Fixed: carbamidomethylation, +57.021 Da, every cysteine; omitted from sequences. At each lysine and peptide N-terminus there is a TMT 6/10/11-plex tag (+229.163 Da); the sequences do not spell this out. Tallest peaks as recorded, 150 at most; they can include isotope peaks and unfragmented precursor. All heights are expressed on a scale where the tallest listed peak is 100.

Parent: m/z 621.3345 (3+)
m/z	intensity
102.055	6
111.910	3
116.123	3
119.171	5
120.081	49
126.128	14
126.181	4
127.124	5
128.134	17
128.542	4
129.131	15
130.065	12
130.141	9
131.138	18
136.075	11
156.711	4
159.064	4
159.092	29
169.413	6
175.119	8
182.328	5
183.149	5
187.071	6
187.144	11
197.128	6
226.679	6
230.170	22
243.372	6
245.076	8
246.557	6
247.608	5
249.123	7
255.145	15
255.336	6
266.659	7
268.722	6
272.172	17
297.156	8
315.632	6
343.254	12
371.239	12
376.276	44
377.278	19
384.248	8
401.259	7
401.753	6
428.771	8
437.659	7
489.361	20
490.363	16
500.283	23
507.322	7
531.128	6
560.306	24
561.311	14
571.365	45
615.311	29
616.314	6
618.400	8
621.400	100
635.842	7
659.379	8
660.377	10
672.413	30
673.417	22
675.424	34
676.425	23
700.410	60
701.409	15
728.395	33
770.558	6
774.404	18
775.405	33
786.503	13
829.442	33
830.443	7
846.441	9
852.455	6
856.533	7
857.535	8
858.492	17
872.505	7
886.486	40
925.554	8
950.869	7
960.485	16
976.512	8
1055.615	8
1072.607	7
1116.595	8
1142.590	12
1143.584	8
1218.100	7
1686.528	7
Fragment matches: immonium E = 102.06; immonium F = 120.08; reporter = 126.13; reporter = 127.12; reporter = 128.13; reporter = 129.13; reporter = 130.14; reporter = 131.14; immonium W = 159.09; y1 = 175.12; int(VP) = 197.13; whole tag = 230.17; int(DE) = 245.08; int(FT) = 249.12; y2-NH3 = 255.15; y2 = 272.17; b1 = 343.25; y3 = 371.24; y4 = 500.28; b3 = 571.37; y5 = 615.31; y5 isotope = 616.31; a4 = 672.41; a4 isotope = 673.42; b4 = 700.41; b4 isotope = 701.41; y6 = 728.40; y7 = 829.44; y7 isotope = 830.44; a5 = 858.49; b5 = 886.49; y8 = 976.51; b7-H2O = 1116.60
Proposed sequence: LLDEWFTLDEVPR, probability 99%
Chemical formula: C84[13C]4H133N18[15N]O25
Theoretical neutral mass: 1860.9825 Da
Mass error: -0.4 ppm
Intensity explained: 48%
Cleavages seen: 11 of 12
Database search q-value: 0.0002
Protein's organism: Felis catus
Precursor neutral mass: 1860.982 Da
Order taken from the database: L2-D3

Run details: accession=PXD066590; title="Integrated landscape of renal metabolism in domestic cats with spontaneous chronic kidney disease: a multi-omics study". The sample is from Felis catus. Experimental condition: material: kidney medulla. The proteins underwent trypsin digestion. The instrument was Orbitrap Fusion Lumos.